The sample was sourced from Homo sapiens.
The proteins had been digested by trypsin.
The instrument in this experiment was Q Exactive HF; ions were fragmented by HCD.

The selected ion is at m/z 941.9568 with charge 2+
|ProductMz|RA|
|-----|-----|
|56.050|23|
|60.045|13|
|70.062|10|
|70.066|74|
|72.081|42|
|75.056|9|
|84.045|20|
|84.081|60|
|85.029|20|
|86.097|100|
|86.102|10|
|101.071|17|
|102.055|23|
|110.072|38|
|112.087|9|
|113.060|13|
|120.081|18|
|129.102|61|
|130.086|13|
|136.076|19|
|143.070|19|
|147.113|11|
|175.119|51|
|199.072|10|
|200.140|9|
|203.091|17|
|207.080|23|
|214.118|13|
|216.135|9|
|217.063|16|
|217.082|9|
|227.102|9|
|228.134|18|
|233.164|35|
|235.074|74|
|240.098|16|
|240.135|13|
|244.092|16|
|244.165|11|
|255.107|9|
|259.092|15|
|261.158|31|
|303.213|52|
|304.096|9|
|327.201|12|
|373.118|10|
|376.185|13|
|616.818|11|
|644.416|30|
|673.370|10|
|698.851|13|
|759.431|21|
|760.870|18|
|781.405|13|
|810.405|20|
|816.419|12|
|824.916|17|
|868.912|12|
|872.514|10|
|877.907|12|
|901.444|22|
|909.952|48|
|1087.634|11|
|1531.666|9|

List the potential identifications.
M[Oxidation]SSSEEESKIDLLDRK
Probability: 0.99

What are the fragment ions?
| m/z | ion |
|---|---|
| 60.05 | imm(S) |
| 84.05 | imm(E-H2O) |
| 84.08 | imm(K-NH3) |
| 86.10 | imm(L/I) |
| 102.06 | imm(E) |
| 112.09 | imm(R-NH3) |
| 129.10 | y1-H2O |
| 130.09 | y1-NH3 |
| 147.11 | y1 |
| 207.08 | a2 |
| 217.06 | b2-H2O |
| 235.07 | b2 |
| 303.21 | y2 |
| 304.10 | b3-H2O |
| 644.42 | y5 |
| 673.37 | y11++ |
| 759.43 | y6 |
| 781.41 | y13++ |
| 816.42 | y14-NH3++ |
| 824.92 | y14++ |
| 868.91 | b15++ |
| 872.51 | y7 |
| 909.95 | precursor-CH4SO++ |
| 1087.63 | y9 |

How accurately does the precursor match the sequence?
We calculate m/z 941.9568, so the error is 0.0 ppm.